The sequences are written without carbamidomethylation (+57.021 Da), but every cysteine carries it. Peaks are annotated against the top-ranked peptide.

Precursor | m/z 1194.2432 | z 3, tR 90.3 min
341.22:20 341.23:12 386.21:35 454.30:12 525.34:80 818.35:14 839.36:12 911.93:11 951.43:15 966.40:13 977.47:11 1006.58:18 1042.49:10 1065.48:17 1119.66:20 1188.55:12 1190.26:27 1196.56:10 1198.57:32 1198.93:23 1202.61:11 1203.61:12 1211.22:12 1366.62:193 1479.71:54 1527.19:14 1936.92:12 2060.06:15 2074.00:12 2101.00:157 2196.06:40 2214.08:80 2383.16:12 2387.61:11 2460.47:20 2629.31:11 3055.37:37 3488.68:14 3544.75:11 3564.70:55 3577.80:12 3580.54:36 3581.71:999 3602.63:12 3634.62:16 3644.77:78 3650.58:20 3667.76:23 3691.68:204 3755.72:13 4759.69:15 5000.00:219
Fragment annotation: y3 at 386.21 | y7 at 951.43 | y8 at 1065.48 | y11 at 1366.62 | y12 at 1479.71 | b19-H2O at 1936.92
Peptide: IIQLTPNGGVIEDGCTTANFLPGFNLECYPNR
Probability correct: 60%
Not ruled out: nothing close

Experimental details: The material is from Adineta vaga. Sample conditions: material: whole animal soluble protein extract. Proteins were cut into peptides with trypsin. Instrument used: timsTOF Pro.